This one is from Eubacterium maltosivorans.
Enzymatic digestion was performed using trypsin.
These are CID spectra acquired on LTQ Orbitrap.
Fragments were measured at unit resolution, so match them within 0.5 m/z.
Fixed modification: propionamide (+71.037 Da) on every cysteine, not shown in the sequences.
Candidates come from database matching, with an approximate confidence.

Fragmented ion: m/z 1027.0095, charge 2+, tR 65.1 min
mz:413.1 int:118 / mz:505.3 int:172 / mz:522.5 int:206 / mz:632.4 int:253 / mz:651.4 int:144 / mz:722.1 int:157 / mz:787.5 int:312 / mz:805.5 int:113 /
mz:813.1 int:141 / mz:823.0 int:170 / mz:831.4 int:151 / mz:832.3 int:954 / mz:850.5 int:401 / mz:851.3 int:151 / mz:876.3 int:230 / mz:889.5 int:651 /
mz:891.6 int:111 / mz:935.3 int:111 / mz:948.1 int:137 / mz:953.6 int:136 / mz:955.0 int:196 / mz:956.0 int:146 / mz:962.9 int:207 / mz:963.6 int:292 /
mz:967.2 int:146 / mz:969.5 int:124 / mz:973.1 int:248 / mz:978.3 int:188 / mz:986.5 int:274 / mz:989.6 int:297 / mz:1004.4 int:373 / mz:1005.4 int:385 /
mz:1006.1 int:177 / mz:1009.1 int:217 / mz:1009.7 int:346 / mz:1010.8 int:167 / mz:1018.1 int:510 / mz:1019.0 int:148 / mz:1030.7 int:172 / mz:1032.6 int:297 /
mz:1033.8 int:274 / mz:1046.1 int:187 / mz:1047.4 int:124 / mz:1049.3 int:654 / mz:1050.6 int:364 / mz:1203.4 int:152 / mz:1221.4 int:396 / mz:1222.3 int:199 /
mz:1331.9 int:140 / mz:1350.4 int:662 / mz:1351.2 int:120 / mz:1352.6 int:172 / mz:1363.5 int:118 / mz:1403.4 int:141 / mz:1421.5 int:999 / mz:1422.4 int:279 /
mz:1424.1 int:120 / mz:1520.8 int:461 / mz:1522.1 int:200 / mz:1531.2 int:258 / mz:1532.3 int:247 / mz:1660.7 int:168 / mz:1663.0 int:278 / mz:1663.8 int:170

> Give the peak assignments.
651.4  y5+
722.1  y6+
850.5  y7+
1049.3  y9+
1221.4  y11+
1350.4  y12+
1421.5  y13+
1520.8  y14+
962.9  y18++
632.4  b6+
832.3  b8+
1004.4  b10+
1203.4  b12+
1660.7  b16+
787.5  y15-H2O++
986.5  b10-H2O+
505.3  a5+ or y4-NH3+
889.5  b9+ or y17++
1018.1  p-H2O++
851.3  y7+ isotope
1222.3  y11+ isotope
1422.4  y13+ isotope

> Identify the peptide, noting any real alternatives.
KFDAAVAEGDQAKAEEAFR (confident, 99%)